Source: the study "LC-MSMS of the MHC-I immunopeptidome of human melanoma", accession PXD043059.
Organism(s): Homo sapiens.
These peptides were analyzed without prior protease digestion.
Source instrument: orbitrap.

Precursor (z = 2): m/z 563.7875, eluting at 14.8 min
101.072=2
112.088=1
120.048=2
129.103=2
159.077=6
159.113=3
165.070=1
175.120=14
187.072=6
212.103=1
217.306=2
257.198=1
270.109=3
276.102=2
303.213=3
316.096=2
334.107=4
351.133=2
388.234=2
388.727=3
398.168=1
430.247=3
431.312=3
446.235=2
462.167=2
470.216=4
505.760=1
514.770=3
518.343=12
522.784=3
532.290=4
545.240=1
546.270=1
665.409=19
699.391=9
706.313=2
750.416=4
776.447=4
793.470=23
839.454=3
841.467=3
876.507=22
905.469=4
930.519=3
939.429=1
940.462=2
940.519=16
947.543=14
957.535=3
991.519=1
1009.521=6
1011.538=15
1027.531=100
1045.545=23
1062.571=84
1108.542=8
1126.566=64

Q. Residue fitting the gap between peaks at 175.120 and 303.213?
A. They sit 128.093 apart, and that matches lysine (K) (residue mass 128.095).

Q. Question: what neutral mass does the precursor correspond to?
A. The calculation (m/z − 1.00728) × 2 returns 1125.560 Da.

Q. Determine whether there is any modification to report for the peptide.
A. Yes. To be listed: oxidation on M3.

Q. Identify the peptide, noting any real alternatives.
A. DAM(+15.99)QFSKKR
Probability correct: 99%

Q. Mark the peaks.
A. y1 = 175.120, y2 = 303.213, y3 = 431.312, y4 = 518.343, y5 = 665.409, y6 = 793.470, y7 = 940.519, y8 = 1011.538, b2 = 187.072, b3 = 334.107, b4 = 462.167, y6-NH3 = 776.447, y6-H2O^2 = 388.234, y6-NH3^2 = 388.727, y7-CH4SO = 876.507, y8-CH4SO = 947.543, b3-CH4SO = 270.109, b3-H2O = 316.096, b4-CH4SO = 398.168, b5-CH4SO = 545.240, a2 = 159.077, parent = 1126.566, Q immonium = 101.072, R-NH3 immonium = 112.088